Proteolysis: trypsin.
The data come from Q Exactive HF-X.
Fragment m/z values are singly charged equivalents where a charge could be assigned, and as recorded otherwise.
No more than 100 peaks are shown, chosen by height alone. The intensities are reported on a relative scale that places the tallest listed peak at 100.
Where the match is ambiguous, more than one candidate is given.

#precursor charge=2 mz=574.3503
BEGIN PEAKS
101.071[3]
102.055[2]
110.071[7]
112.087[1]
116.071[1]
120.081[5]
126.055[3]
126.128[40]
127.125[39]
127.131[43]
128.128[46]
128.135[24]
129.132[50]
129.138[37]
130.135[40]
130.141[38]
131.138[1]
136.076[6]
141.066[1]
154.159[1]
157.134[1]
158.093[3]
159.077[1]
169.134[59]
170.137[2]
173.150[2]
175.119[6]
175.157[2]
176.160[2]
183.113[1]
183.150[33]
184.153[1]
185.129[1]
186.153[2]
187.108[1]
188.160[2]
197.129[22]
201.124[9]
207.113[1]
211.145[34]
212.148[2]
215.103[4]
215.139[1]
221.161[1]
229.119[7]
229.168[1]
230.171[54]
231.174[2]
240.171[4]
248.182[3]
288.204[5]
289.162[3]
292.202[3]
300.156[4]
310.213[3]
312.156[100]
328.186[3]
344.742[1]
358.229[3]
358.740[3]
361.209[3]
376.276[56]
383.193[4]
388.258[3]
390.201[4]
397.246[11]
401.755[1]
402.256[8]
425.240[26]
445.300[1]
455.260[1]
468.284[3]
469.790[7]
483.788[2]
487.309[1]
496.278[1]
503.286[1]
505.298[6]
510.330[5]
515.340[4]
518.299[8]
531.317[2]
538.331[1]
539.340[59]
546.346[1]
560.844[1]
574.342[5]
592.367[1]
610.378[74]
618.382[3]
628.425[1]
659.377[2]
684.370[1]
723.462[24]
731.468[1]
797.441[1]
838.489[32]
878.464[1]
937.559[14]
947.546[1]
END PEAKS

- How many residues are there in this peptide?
  The peptide is 8 residues long.

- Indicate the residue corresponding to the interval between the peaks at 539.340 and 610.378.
  Gap of 71.038 observed, consistent with residue mass 71.037 for alanine (A).

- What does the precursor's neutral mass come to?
  1146.686 Da, found by subtracting 1.00728 from the m/z and multiplying the difference by 2.

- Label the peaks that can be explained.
  126.13 (reporter ion); 127.13 (reporter ion); 127.13 (reporter ion); 128.13 (reporter ion); 128.14 (reporter ion); 129.13 (reporter ion); 129.14 (reporter ion); 130.14 (reporter ion); 130.14 (reporter ion); 131.14 (reporter ion); 136.08 (imm. Y); 157.13 (internal IA-CO); 169.13 (internal PV-CO); 170.14 (internal PV-CO M+1); 183.15 (a2); 184.15 (a2 M+1); 185.13 (internal IA); 187.11 (internal VD-CO); 197.13 (internal PV); 201.12 (internal DI-CO); 211.15 (b2); 212.15 (b2 M+1); 215.10 (internal VD); 229.12 (internal DI); 230.17 (tag ion); 231.17 (tag ion M+1); 292.20 (b3-H2O); 300.16 (internal DIA); 310.21 (b3); 312.16 (internal PVD); 328.19 (internal VDI); 376.28 (y1); 397.25 (a4); 425.24 (b4); 496.28 (internal PVDIA); 539.34 (y2); 592.37 (y3-H2O); 610.38 (y3); 723.46 (y4); 838.49 (y5); 937.56 (y6)

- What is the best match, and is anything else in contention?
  {"LPVDIAYK[TMT6plex]": "secure, 99%"}

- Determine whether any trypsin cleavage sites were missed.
  No missed cleavages.